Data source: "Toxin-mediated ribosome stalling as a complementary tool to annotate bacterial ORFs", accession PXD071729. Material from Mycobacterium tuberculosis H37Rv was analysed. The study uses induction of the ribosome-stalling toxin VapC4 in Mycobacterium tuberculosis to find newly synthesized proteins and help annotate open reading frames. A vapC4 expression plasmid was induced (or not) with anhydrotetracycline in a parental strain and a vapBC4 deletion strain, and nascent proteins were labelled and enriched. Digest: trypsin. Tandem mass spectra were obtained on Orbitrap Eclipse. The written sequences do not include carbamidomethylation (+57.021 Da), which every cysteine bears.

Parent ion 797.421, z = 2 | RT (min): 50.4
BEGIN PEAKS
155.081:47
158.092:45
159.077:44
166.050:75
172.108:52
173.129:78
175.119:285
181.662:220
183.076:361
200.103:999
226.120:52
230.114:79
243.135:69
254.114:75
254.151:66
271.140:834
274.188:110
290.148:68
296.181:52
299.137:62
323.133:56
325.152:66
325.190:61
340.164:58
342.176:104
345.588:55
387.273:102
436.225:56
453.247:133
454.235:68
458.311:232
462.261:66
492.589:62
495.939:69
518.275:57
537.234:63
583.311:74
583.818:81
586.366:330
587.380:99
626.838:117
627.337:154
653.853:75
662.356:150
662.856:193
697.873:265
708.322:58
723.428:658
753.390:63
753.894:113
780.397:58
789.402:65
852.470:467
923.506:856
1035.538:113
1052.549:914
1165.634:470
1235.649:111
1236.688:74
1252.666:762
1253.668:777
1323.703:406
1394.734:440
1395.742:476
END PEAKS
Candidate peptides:
#1 AQAASLEAEHQAIVR | 0.99
Mods: none | Chemical formula: C67H112N22O23 | Calculated monoisotopic mass: 1592.8271 Da | Share of listed intensity explained: 85% | Neutral mass: 1592.827 Da | Order taken from the database: A1-Q2
What each peak is: 158.09 -> y(1)-NH3 | 159.08 -> internal-AS | 172.11 -> a(2) | 175.12 -> y(1) | 183.08 -> b(2)-NH3 | 200.10 -> b(2) | 230.11 -> internal-AAS | 243.14 -> internal-LE | 254.11 -> b(3)-NH3 | 271.14 -> b(3) | 274.19 -> y(2) | 325.15 -> b(4)-NH3 | 342.18 -> b(4) | 387.27 -> y(3) | 453.25 -> y(8)-H2O²⁺ | 458.31 -> y(4) | 462.26 -> y(8)²⁺ | 586.37 -> y(5) | 626.84 -> y(11)²⁺ | 627.34 -> y(11)²⁺+i | 662.36 -> y(12)²⁺ | 662.86 -> y(12)²⁺+i | 697.87 -> y(13)²⁺ | 723.43 -> y(6) | 753.39 -> y(14)-NH3²⁺ | 753.89 -> y(14)-NH3²⁺+i | 852.47 -> y(7) | 923.51 -> y(8) | 1052.55 -> y(9) | 1165.63 -> y(10) | 1235.65 -> y(11)-NH3 | 1252.67 -> y(11) | 1253.67 -> y(11)+i | 1323.70 -> y(12) | 1394.73 -> y(13) | 1395.74 -> y(13)+i